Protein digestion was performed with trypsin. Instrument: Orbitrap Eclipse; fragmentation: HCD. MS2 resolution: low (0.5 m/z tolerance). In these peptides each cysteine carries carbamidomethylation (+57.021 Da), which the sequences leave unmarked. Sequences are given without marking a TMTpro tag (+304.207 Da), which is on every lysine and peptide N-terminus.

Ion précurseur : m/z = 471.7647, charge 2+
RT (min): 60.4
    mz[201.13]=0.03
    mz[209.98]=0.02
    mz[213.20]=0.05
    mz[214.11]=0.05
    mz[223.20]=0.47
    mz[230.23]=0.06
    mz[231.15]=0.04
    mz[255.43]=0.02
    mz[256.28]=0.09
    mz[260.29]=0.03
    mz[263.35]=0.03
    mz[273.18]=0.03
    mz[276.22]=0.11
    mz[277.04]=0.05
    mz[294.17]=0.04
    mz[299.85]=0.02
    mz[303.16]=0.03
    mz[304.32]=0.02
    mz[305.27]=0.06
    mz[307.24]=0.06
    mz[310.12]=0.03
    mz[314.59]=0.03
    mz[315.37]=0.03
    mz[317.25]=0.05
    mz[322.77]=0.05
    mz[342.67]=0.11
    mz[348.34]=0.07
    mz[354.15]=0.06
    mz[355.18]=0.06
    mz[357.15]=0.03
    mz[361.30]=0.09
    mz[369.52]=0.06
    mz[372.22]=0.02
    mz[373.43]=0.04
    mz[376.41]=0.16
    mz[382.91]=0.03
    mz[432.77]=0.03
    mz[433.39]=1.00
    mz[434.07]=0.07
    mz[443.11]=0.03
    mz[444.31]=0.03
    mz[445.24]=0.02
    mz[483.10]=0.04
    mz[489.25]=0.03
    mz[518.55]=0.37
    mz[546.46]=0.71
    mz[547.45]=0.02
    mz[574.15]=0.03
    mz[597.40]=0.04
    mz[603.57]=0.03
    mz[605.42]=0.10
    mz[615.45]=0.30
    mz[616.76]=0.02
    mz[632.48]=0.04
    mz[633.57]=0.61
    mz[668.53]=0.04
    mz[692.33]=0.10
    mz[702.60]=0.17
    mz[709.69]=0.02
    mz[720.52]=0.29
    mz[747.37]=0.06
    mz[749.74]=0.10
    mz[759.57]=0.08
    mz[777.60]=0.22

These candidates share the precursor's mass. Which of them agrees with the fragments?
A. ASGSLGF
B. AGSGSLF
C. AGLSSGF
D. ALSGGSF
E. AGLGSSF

C.

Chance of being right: 0.98
Peak assignments: y2 = 223.20 | a1 = 348.34 | b1 = 376.41 | b2 = 433.39 | a3 = 518.55 | b3 = 546.46 | b3 iso1 = 547.45 | b4-H2O = 615.45 | b4 = 633.57 | b5-H2O = 702.60 | b5 = 720.52 | b6-H2O = 759.57 | b6 = 777.60